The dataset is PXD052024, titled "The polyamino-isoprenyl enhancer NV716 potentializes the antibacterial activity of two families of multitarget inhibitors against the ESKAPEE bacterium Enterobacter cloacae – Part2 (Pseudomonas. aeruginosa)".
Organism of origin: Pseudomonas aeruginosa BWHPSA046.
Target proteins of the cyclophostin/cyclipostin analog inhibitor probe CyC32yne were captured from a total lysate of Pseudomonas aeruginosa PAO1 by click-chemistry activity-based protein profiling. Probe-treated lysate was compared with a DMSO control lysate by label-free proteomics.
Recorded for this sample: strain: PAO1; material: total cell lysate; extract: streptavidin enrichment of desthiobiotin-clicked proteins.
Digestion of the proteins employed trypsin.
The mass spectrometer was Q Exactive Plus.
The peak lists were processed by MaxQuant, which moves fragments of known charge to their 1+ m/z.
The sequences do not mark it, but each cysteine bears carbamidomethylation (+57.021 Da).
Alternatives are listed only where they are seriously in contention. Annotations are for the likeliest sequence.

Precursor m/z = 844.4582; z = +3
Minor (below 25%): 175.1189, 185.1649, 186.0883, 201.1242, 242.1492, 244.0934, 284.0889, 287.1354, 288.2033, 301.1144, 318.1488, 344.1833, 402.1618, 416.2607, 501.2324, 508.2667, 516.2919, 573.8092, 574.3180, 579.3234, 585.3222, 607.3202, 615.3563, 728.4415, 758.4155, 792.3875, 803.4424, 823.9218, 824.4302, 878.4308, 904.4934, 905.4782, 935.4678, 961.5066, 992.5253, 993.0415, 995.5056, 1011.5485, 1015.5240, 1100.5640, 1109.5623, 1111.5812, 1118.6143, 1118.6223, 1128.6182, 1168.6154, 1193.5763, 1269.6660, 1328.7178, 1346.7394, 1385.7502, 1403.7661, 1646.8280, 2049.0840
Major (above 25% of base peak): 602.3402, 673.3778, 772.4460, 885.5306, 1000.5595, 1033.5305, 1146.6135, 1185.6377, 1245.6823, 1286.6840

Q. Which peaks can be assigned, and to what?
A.
y1	175.12
y2	288.20
y3	416.26
y4	602.34
y5	673.38
y6	772.45
y7	885.53
y8	1000.56
y9	1128.62
y10	1185.64
y11	1286.68
y12	1385.75
b2	242.15
b5	607.32
b7	803.44
b8	904.49
b9	1033.53
b10	1146.61
b10++	573.81
b11	1245.68
b12	1346.74
b15	1646.83
b15++	823.92
y9-NH3	1111.58
y10-NH3	1168.62
y11-NH3	1269.67
b9-H2O	1015.52
b9-H2O++	508.27
b12-H2O	1328.72
a5	579.32
a10	1118.62
int GQ	186.09
int VT	201.12
int QD	244.09
int TGQ	287.14
int GQD	301.11
int TEL	344.18
int TGQD	402.16
b15++ M+1	824.43

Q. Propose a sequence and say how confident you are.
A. LQVEHPVTELVTGQDLVAWQIR
Probability correct: 99%